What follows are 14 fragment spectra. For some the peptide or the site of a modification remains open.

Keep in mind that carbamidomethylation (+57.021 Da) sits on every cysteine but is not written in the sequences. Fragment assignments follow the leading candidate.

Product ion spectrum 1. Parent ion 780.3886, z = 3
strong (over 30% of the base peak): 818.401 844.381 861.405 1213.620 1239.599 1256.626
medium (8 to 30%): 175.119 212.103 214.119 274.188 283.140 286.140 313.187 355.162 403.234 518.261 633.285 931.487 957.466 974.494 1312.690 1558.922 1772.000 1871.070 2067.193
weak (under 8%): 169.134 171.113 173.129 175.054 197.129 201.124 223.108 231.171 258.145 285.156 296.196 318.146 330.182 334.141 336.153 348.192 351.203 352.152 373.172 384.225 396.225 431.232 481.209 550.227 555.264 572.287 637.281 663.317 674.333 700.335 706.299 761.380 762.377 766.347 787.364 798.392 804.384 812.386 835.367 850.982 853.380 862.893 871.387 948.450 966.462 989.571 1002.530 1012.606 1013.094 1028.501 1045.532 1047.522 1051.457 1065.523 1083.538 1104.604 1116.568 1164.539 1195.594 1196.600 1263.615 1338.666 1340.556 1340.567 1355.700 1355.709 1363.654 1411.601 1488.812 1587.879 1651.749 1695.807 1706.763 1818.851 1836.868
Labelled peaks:
m/z 175.119: y1 +R
m/z 274.188: y2 +V
m/z 403.234: y3 +E
m/z 518.261: y4 +D
m/z 633.285: y5 +D
m/z 804.384: y6 +K(+43.01)
m/z 861.405: y7 +G
m/z 974.494: y8 +L
m/z 1045.532: y9 +A
m/z 1256.626: y11 +PN
m/z 1355.700: y12 +V
m/z 286.140: b3 +DGI
m/z 373.172: b4 +S
m/z 637.281: b6 +YT
m/z 871.387: b8 +FS
m/z 1083.538: b10 +IV
m/z 787.364: y6-NH3
m/z 844.381: y7-NH3
m/z 957.466: y8-NH3
m/z 1028.501: y9-NH3
m/z 1239.599: y11-NH3
m/z 1338.666: y12-NH3
m/z 355.162: b4-H2O
m/z 766.347: b7-H2O
m/z 853.380: b8-H2O
m/z 966.462: b9-H2O
m/z 1065.523: b10-H2O
m/z 258.145: a3
m/z 283.140: int(PNA)
m/z 318.146: int(TFS-H2O)
m/z 330.182: int(FSI-H2O)
m/z 334.141: int(SYT-H2O)
m/z 336.153: int(TFS)
m/z 348.192: int(FSI)
m/z 352.152: int(SYT)
m/z 396.225: int(PNAL)
Best match: DGISYTFSIVPNALGK(+43.01)DDEVR
Assignment confidence: very likely, 90%
Error: -0.1 ppm; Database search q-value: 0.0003; Measured neutral mass: 2338.144 Da

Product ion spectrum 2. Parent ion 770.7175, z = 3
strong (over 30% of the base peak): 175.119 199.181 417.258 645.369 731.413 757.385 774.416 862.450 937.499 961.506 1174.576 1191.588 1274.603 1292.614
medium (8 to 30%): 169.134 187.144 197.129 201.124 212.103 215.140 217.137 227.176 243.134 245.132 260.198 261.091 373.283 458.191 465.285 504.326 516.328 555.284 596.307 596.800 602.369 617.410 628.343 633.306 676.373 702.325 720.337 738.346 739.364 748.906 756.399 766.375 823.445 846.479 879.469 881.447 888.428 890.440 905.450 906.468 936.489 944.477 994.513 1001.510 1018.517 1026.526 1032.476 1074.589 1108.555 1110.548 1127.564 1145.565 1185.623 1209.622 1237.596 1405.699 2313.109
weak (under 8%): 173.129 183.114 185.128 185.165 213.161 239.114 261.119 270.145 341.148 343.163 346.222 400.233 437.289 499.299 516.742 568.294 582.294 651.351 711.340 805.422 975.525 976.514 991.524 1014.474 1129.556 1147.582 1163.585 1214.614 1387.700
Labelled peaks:
m/z 175.119: y1 +R
m/z 346.222: y2 +K(+43.01)
m/z 417.258: y3 +A
m/z 516.328: y4 +V
m/z 645.369: y5 +E
m/z 774.416: y6 +E
m/z 905.450: y7 +M
m/z 1147.582: y9 +EL
m/z 976.514: y16++
m/z 738.346: b6
m/z 1163.585: b10
m/z 582.294: b10++
m/z 1292.614: b11 +E
m/z 1405.699: b12 +L
m/z 400.233: y3-NH3
m/z 499.299: y4-NH3
m/z 628.343: y5-NH3
m/z 756.399: y6-H2O
m/z 757.385: y6-NH3
m/z 888.428: y7-NH3
m/z 1001.510: y8-NH3
m/z 1129.556: y9-H2O
m/z 341.148: b3-H2O
m/z 720.337: b6-H2O
m/z 1032.476: b9-H2O
m/z 516.742: b9-H2O++
m/z 1145.565: b10-H2O
m/z 1274.603: b11-H2O
m/z 1387.700: b12-H2O
Best match: ETQELHPNTLELMEEVAK(+43.01)R
Assignment confidence: very likely, 90%
Error: -0.6 ppm; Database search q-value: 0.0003; Organism: Enterobacter cloacae; Measured neutral mass: 2309.131 Da

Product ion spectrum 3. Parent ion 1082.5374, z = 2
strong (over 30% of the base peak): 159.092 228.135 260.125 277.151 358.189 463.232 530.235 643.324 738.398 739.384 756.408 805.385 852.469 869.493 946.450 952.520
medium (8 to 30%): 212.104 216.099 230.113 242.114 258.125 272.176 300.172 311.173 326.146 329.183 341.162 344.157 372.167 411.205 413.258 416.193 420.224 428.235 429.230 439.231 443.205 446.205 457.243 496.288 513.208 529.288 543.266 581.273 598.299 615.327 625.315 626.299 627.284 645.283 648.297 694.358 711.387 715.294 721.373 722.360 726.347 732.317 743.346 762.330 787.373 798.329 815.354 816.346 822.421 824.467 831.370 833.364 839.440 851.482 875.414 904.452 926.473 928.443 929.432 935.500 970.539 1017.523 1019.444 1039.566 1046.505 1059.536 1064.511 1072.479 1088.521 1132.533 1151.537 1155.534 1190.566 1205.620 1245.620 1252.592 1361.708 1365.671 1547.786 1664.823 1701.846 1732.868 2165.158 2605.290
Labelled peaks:
m/z 805.385: y7
m/z 904.452: y8 +V
m/z 1017.523: y9 +L
m/z 1205.620: y11 +ST
m/z 260.125: b3 +GTT
m/z 645.283: b7
m/z 831.370: b8 +W
m/z 1046.505: b10 +KS
m/z 787.373: y7-H2O
m/z 242.114: b3-H2O
m/z 627.284: b7-H2O
m/z 159.092: imm(W)
Best match: GTTEANAWKSTLVGHDTFTK
Assignment confidence: likely, 75%
Measured neutral mass: 2163.060 Da

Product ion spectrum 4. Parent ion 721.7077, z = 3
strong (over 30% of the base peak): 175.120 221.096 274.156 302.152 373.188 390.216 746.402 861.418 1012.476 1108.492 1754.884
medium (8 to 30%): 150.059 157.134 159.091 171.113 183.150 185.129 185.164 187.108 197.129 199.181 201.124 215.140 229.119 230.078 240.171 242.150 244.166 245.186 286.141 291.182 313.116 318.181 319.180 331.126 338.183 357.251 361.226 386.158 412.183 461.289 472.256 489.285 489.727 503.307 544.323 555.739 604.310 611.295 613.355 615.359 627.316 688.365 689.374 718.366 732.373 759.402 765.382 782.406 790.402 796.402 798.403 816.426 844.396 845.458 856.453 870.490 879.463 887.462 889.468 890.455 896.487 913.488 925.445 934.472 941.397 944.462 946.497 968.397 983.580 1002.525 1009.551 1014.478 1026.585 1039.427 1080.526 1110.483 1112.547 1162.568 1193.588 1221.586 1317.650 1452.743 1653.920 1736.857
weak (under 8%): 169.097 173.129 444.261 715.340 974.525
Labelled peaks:
m/z 175.120: y1 +R
m/z 544.323: y4 +QQL
m/z 615.359: y5 +A
m/z 746.402: y6 +M
m/z 845.458: y7 +V
m/z 974.525: y8 +E
m/z 790.402: b7
m/z 889.468: b8 +V
m/z 1002.525: b9 +I
m/z 1317.650: b12 +EGE
m/z 765.382: b14-H2O++
Best match: TGFISHFVIEGEVMAQQLR as its M+1 isotope
Assignment confidence: very likely, 90%
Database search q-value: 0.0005; Measured neutral mass: 2162.101 Da (M+1 peak)

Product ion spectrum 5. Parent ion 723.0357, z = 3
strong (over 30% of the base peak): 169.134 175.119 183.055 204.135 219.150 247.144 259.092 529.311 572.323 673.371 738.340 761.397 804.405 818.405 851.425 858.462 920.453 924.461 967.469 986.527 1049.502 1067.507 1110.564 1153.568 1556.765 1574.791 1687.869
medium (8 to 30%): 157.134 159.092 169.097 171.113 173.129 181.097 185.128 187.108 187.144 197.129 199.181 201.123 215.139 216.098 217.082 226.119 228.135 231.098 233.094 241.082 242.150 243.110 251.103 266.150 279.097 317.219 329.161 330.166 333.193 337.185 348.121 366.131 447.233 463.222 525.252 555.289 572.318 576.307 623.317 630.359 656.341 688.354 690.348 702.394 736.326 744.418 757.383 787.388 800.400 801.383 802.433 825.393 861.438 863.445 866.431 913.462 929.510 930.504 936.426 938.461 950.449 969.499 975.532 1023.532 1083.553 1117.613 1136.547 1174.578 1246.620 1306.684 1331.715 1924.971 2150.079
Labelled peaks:
m/z 175.119: y1 +R
m/z 572.318: y4 +PK(+43.01)E
m/z 673.371: y5 +T
m/z 337.185: y5++
m/z 804.405: y6 +M
m/z 967.469: y7 +Y
m/z 1153.568: y9 +SV
m/z 247.144: b2 +FV
m/z 463.222: b4 +TD
m/z 576.307: b5 +L
m/z 690.348: b6 +N
m/z 818.405: b7 +Q
m/z 555.289: y4-NH3
m/z 656.341: y5-NH3
m/z 787.388: y6-NH3
m/z 950.449: y7-NH3
m/z 1049.502: y8-NH3
m/z 525.252: y8-NH3++
m/z 1136.547: y9-NH3
m/z 1574.791: y13-NH3
m/z 1687.869: y14-NH3
m/z 800.400: b7-H2O
m/z 801.383: b7-NH3
m/z 1083.553: b10-H2O
m/z 219.150: a2
m/z 330.166: int(TDL)
Best match: FVTDLNQPVSVYMTPK(+43.01)ER
Assignment confidence: very likely, 90%
Error: +3.4 ppm; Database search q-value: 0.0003; Organism: Enterobacter cloacae; Measured neutral mass: 2166.085 Da

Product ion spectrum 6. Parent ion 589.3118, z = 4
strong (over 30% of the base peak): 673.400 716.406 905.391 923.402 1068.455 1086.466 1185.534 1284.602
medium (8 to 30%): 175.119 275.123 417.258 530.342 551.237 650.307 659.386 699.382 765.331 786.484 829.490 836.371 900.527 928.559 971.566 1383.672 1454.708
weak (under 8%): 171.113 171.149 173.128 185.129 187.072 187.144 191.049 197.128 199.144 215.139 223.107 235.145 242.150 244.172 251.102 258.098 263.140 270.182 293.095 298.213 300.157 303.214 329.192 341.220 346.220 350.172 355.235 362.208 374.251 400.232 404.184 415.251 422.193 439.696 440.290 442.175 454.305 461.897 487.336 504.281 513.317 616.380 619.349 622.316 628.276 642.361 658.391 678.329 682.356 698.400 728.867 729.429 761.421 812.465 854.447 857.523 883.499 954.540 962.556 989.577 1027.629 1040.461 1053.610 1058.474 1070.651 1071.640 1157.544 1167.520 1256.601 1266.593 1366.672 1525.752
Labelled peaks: none made
Best match: no peptide assigned
Measured neutral mass: 2353.218 Da

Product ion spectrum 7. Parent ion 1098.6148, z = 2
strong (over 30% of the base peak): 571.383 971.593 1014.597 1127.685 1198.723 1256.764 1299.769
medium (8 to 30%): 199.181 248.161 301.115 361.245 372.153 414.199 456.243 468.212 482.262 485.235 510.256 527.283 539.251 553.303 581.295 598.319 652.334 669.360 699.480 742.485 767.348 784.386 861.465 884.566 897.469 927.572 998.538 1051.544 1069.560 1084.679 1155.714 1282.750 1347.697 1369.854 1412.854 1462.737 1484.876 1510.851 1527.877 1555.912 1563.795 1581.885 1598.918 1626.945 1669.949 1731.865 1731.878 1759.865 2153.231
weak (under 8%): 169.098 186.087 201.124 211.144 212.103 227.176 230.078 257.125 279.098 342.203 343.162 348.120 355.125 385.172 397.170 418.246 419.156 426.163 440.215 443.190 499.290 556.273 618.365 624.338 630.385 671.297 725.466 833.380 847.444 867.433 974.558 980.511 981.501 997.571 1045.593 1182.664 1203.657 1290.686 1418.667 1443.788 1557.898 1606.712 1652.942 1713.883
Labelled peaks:
m/z 248.161: y2 +TK
m/z 361.245: y3 +I
m/z 571.383: y5 +PL
m/z 742.485: y6 +K(+43.01)
m/z 927.572: y8 +GQ
m/z 1014.597: y9 +S
m/z 1127.685: y10 +I
m/z 1198.723: y11 +A
m/z 1299.769: y12 +T
m/z 1412.854: y13 +L
m/z 1527.877: y14 +D
m/z 1598.918: y15 +A
m/z 1669.949: y16 +A
m/z 227.176: b2 +LL
m/z 342.203: b3 +D
m/z 456.243: b4 +N
m/z 527.283: b5 +A
m/z 598.319: b6 +A
m/z 669.360: b7 +A
m/z 784.386: b8 +D
m/z 897.469: b9 +L
m/z 1069.560: b11 +TA
m/z 997.571: y9-NH3
m/z 1282.750: y12-NH3
m/z 1510.851: y14-NH3
m/z 1581.885: y15-NH3
m/z 1652.942: y16-NH3
m/z 510.256: b5-NH3
m/z 581.295: b6-NH3
m/z 652.334: b7-NH3
m/z 980.511: b10-H2O
m/z 1051.544: b11-H2O
m/z 199.181: a2
m/z 499.290: a5
m/z 186.087: int(NA)
m/z 201.124: int(IS)
m/z 211.144: int(PL)
m/z 230.078: int(DN)
m/z 257.125: int(NAA)
m/z 301.115: int(DNA)
m/z 343.162: int(LDN)
m/z 372.153: int(DNAA)
m/z 414.199: int(LDNA)
Best match: LLDNAAADLTAISGQK(+43.01)PLITK
Assignment confidence: very likely, 90%
Error: -0.5 ppm; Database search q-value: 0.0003; Organism: Enterobacter cloacae; Measured neutral mass: 2195.215 Da

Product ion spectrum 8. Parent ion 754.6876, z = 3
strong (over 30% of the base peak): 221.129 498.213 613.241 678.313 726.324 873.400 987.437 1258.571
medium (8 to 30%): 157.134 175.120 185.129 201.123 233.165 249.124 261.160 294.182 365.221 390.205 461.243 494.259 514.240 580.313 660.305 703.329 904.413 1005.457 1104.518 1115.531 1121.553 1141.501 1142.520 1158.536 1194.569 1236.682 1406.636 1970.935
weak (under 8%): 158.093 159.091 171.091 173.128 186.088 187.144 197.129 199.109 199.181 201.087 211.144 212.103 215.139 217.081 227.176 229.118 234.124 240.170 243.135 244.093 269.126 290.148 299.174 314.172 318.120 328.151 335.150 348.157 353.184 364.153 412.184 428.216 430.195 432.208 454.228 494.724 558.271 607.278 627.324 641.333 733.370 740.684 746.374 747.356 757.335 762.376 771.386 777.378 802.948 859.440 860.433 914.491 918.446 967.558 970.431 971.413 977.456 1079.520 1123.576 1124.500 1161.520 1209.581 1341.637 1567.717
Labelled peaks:
m/z 175.120: y1 +R
m/z 335.150: y2 +C
m/z 498.213: y3 +Y
m/z 613.241: y4 +D
m/z 726.324: y5 +L
m/z 873.400: y6 +F
m/z 987.437: y7 +N
m/z 1158.536: y8 +K(+43.01)
m/z 249.124: b2 +TF
m/z 364.153: b3 +D
m/z 607.278: b5 +DK
m/z 678.313: b6 +A
m/z 904.413: b8 +PE
m/z 1005.457: b9 +T
m/z 1104.518: b10 +V
m/z 158.093: y1-NH3
m/z 318.120: y2-NH3
m/z 1141.501: y8-NH3
m/z 1341.637: y10-NH3
m/z 1567.717: y12-NH3
m/z 660.305: b6-H2O
m/z 494.724: b9-NH3++
m/z 221.129: a2
m/z 977.456: a9
m/z 173.128: int(TV-CO)
m/z 201.123: int(TV)
m/z 229.118: int(LD)
m/z 233.165: int(FL-CO)
m/z 261.160: int(FL)
m/z 328.151: int(PET)
m/z 430.195: int(DDKA)
Best match: TFDDKAPETVK(+43.01)NFLDYCR
Assignment confidence: very likely, 90%
Error: -0.6 ppm; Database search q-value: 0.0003; Measured neutral mass: 2261.041 Da

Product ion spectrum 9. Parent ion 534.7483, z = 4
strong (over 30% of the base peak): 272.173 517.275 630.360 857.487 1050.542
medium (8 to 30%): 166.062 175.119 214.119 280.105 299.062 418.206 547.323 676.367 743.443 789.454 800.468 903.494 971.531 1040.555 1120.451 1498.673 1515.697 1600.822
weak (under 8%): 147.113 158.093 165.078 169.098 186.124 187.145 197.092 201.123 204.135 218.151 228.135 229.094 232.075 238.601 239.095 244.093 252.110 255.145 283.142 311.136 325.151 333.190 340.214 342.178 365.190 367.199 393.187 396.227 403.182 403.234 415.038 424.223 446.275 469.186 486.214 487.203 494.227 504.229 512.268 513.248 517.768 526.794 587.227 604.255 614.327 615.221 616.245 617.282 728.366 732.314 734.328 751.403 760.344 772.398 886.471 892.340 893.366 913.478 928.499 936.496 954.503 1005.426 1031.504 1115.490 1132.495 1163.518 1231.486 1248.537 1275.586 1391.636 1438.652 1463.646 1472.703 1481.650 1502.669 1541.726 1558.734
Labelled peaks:
m/z 175.119: y1 +R
m/z 272.173: y2 +P
m/z 614.327: y5 +VQD
m/z 1163.518: y9
m/z 1391.636: y11 +DI
m/z 760.344: y12++ +Q
m/z 232.075: b2 +AC
m/z 403.182: b3 +K(+43.01)
m/z 504.229: b4 +T
m/z 1248.537: b10
m/z 158.093: y1-NH3
m/z 255.145: y2-NH3
m/z 1502.669: y12-NH3
m/z 486.214: b4-H2O
m/z 487.203: b4-NH3
m/z 1115.490: b9-H2O
Best match: ACK(+43.01)TIQDICDHHVQDPR
Assignment confidence: very likely, 85%
Not ruled out: (+43.01)-ACKTIQDICDHHVQDPR - long shot, 5%
Error: +0.2 ppm; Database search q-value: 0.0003; Organism: Enterobacter cloacae; Measured neutral mass: 2134.964 Da

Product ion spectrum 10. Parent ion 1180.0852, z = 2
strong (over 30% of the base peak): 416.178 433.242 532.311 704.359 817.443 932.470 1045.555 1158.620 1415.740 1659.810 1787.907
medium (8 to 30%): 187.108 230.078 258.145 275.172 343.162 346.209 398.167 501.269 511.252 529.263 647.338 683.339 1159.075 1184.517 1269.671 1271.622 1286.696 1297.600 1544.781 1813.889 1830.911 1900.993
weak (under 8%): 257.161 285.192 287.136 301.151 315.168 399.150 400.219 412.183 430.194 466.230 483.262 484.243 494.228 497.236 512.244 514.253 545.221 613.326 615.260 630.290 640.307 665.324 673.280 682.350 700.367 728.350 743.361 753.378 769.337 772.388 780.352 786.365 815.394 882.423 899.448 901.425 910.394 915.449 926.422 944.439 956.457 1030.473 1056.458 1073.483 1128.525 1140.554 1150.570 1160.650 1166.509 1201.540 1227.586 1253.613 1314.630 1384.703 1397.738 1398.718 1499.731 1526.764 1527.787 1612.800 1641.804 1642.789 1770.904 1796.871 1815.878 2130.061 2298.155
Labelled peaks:
m/z 275.172: y2 +QK
m/z 346.209: y3 +A
m/z 433.242: y4 +S
m/z 532.311: y5 +V
m/z 647.338: y6 +D
m/z 704.359: y7 +G
m/z 817.443: y8 +L
m/z 932.470: y9 +D
m/z 1045.555: y10 +L
m/z 1286.696: y12 +QI
m/z 1415.740: y13 +E
m/z 1544.781: y14 +E
m/z 1659.810: y15 +D
m/z 1830.911: y16 +K(+43.01)
m/z 187.108: b2 +SV
m/z 301.151: b3 +N
m/z 416.178: b4 +D
m/z 529.263: b5 +I
m/z 700.367: b6 +K(+43.01)
m/z 815.394: b7 +D
m/z 944.439: b8 +E
m/z 1073.483: b9 +E
m/z 1201.540: b10 +Q
m/z 1314.630: b11 +I
m/z 257.161: y2-H2O
m/z 258.145: y2-NH3
m/z 915.449: y9-NH3
m/z 1269.671: y12-NH3
m/z 1397.738: y13-H2O
m/z 1398.718: y13-NH3
m/z 1526.764: y14-H2O
m/z 1641.804: y15-H2O
m/z 1642.789: y15-NH3
m/z 1813.889: y16-NH3
m/z 398.167: b4-H2O
m/z 399.150: b4-NH3
m/z 511.252: b5-H2O
m/z 682.350: b6-H2O
m/z 683.339: b6-NH3
m/z 926.422: b8-H2O
m/z 1056.458: b9-NH3
m/z 1184.517: b10-NH3
m/z 1297.600: b11-NH3
m/z 501.269: a5
m/z 230.078: int(ND)
m/z 285.192: int(IK(+43.01))
m/z 287.136: int(K(+43.01)D)
m/z 343.162: int(NDI)
m/z 400.219: int(DIK(+43.01))
m/z 545.221: int(K(+43.01)DEE)
Best match: SVNDIK(+43.01)DEEQILDLGDVSAQK
Assignment confidence: very likely, 90%
Error: +0.3 ppm; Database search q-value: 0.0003; Organism: Enterobacter cloacae; Measured neutral mass: 2358.156 Da

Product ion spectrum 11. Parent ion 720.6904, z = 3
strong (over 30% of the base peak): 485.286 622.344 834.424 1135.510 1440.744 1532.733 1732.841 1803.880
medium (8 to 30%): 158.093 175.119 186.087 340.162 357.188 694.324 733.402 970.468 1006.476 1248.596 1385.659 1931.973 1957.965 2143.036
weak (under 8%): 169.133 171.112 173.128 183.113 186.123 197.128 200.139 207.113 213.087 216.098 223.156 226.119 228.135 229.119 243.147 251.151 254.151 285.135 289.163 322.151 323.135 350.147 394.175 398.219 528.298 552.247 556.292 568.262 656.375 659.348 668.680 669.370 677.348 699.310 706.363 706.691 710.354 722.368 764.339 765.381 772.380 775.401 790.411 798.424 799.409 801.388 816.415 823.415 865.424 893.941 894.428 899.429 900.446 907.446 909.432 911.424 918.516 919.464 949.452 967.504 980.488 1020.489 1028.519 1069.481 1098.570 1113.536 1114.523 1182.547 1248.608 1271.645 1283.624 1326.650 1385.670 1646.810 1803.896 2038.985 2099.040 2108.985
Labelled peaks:
m/z 175.119: y1 +R
m/z 289.163: y2 +N
m/z 485.286: y4 +PV
m/z 243.147: y4++
m/z 622.344: y5 +H
m/z 834.424: y7 +PD
m/z 949.452: y8 +D
m/z 1006.476: y9 +G
m/z 1135.510: y10 +E
m/z 568.262: y10++
m/z 1248.596: y11 +I
m/z 1385.659: y12 +H
m/z 1532.733: y13 +F
m/z 823.415: y14++ +I
m/z 1732.841: y15 +S
m/z 1803.880: y16 +A
m/z 186.087: b2 +NA
m/z 357.188: b3 +K(+43.01)
m/z 775.401: b7
m/z 1326.650: b12
m/z 816.415: y7-H2O
m/z 893.941: y16-NH3++
m/z 1957.965: y17-NH3
m/z 340.162: b3-NH3
m/z 158.093: a2
m/z 169.133: int(PV-CO)
m/z 197.128: int(PV)
m/z 213.087: int(DP)
m/z 223.156: int(HI-CO)
m/z 251.151: int(HI)
m/z 285.135: int(FH)
m/z 350.147: int(PDH)
m/z 398.219: int(IFH)
Best match: NAK(+43.01)ASIFHIEGDPDHPVNR
Assignment confidence: very likely, 90%
Error: -0.7 ppm; Measured neutral mass: 2159.049 Da

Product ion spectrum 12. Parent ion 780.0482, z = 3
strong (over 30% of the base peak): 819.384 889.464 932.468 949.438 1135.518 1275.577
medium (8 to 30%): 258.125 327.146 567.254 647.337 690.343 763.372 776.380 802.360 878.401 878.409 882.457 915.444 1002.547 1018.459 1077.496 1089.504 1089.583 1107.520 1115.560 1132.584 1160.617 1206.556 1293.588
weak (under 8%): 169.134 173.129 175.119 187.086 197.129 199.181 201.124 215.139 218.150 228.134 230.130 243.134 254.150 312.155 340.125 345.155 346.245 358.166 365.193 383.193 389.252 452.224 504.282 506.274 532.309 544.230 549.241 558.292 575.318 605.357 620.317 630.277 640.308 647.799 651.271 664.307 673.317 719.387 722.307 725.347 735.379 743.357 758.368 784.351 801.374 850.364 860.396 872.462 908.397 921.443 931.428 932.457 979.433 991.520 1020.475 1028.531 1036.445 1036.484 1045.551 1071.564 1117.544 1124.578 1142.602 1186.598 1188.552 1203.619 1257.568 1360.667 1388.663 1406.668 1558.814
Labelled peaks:
m/z 218.150: y2 +AK
m/z 389.252: y3 +K(+43.01)
m/z 504.282: y4 +D
m/z 575.318: y5 +A
m/z 690.343: y6 +D
m/z 819.384: y7 +E
m/z 932.468: y8 +I
m/z 1045.551: y9 +I
m/z 1132.584: y10 +S
m/z 1203.619: y11 +A
m/z 228.134: b2 +VQ
m/z 365.193: b3 +H
m/z 452.224: b4 +S
m/z 567.254: b5 +D
m/z 664.307: b6 +P
m/z 763.372: b7 +V
m/z 878.401: b8 +D
m/z 949.438: b9 +A
m/z 1135.518: b10 +W
m/z 1206.556: b11 +A
m/z 1293.588: b12 +S
m/z 1406.668: b13 +I
m/z 201.124: y2-NH3
m/z 558.292: y5-NH3
m/z 673.317: y6-NH3
m/z 801.374: y7-H2O
m/z 802.360: y7-NH3
m/z 915.444: y8-NH3
m/z 1028.531: y9-NH3
m/z 1115.560: y10-NH3
m/z 1186.598: y11-NH3
m/z 549.241: b5-H2O
m/z 860.396: b8-H2O
m/z 931.428: b9-H2O
m/z 1188.552: b11-H2O
m/z 1275.577: b12-H2O
m/z 1388.663: b13-H2O
m/z 735.379: a7
m/z 921.443: a9
m/z 1107.520: a10
m/z 169.134: int(PV-CO)
m/z 197.129: int(PV)
m/z 215.139: int(IE-CO)
m/z 230.130: int(AW-CO)
m/z 243.134: int(IE)
m/z 258.125: int(AW)
m/z 312.155: int(DPV)
m/z 327.146: int(WAS-H2O)
m/z 340.125: int(HSD)
m/z 345.155: int(WAS)
m/z 383.193: int(PVDA)
m/z 640.308: int(PVDAWA)
Best match: VQHSDPVDAWASIIEDADK(+43.01)AK
Assignment confidence: very likely, 90%
Error: -0.4 ppm; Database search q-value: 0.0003; Measured neutral mass: 2337.123 Da

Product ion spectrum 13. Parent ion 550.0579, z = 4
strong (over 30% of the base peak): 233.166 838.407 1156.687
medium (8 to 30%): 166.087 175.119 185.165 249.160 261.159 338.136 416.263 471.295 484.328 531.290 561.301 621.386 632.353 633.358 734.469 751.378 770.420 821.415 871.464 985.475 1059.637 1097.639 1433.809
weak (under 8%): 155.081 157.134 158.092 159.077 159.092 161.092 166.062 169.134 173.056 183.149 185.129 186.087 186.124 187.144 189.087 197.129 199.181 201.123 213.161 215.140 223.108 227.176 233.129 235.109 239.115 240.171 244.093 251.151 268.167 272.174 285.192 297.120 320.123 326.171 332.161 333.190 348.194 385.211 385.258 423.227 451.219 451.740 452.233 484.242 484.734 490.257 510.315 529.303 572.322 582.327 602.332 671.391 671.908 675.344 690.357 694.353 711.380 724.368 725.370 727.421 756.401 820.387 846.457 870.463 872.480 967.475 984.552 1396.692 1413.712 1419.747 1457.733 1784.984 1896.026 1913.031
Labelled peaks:
m/z 175.119: y1 +R
m/z 272.174: y2 +P
m/z 385.258: y3 +L
m/z 484.328: y4 +V
m/z 621.386: y5 +H
m/z 734.469: y6 +I
m/z 1059.637: y9 +PLD
m/z 1156.687: y10 +P
m/z 1913.031: y17
m/z 285.192: b2 +IK(+43.01)
m/z 158.092: y1-NH3
m/z 1896.026: y17-NH3
m/z 268.167: b2-NH3
m/z 838.407: b7-H2O
m/z 326.171: int(PLD)
m/z 423.227: int(PPLD)
Best match: IK(+43.01)EANEQGKPPLDIHVLPR
Assignment confidence: likely, 80%
Not ruled out: (+43.01)-IKEANEQGKPPLDIHVLPR - long shot, 5%
Organism: Enterobacter cloacae; Measured neutral mass: 2196.202 Da

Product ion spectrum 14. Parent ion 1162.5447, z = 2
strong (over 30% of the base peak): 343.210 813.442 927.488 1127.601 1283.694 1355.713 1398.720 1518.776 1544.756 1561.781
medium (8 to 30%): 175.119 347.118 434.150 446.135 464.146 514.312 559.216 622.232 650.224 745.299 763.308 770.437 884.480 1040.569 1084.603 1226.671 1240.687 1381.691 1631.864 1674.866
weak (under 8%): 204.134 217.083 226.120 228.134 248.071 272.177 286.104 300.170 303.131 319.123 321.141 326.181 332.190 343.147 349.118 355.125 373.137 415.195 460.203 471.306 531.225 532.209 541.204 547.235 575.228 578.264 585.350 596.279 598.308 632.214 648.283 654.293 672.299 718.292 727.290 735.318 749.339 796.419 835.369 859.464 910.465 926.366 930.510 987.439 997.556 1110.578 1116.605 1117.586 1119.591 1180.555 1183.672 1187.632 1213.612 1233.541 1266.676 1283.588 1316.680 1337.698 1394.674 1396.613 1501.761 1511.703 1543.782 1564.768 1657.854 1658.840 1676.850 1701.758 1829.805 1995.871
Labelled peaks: none made
Best match: no confident match
Measured neutral mass: 2323.075 Da

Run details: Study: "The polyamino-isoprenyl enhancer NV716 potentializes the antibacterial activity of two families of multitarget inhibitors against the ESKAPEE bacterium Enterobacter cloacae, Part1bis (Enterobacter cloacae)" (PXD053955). Sample species: Enterobacter cloacae. The study tests whether the membrane-permeabilizing enhancer NV716 lets oxadiazolone (OX) and cyclipostin/cyclophostin (CyC) inhibitors act on Enterobacter cloacae. It identifies their protein targets by click-chemistry activity-based protein profiling. Cultures were treated with alkyne probes iBPyneOX or CyC32yne plus NV716, or DMSO plus NV716 as the control. Biotin-clicked proteins were enriched on streptavidin and compared by label-free quantification. Digestion was done with trypsin. Source instrument: Q Exactive Plus. Fragment m/z values are singly charged equivalents where a charge could be assigned, and as recorded otherwise.